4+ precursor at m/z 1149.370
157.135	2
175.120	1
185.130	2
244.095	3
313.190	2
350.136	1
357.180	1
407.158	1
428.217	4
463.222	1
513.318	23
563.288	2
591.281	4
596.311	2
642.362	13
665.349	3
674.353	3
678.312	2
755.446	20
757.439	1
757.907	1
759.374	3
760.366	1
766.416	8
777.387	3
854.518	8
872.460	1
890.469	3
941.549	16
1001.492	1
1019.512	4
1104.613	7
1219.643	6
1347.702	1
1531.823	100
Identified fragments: {"175.12": "y1 +R", "513.32": "y4 +PQI", "642.36": "y5 +E", "755.45": "y6 +I", "854.52": "y7 +V", "941.55": "y8 +S", "1104.61": "y9 +Y", "1219.64": "y10 +D", "1347.70": "y11 +Q", "674.35": "y11^2", "1531.82": "y13 +AL", "766.42": "y13^2", "665.35": "y11-H2O^2", "757.91": "y13-NH3^2", "157.14": "int. AL-CO", "185.13": "int. AL", "244.10": "int. QD", "313.19": "int. ALQ", "357.18": "int. LQD", "407.16": "int. QDY", "428.22": "int. ALQD"}
Sequences that fit:
#1 REFVVATLPQLKWLDGKEIEPSERIKALQDYSVIEPQIR, fairly confident
Modified residues: none
Elemental formula: C209H337N55O61
Theoretical neutral mass: 4593.4959 Da
Share of listed intensity explained: 88%
Bond coverage: 10 of 38
Protein match: Dynein axonemal assembly factor 11 (DNAAF11, Q86X45)
Position in protein: 132-170
Protein's organism: Homo sapiens
Residues whose order the peaks leave open: R1-K26, A27-L28, P36-I38

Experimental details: Origin (species): Homo sapiens. The spectra were recorded with HCD fragmentation.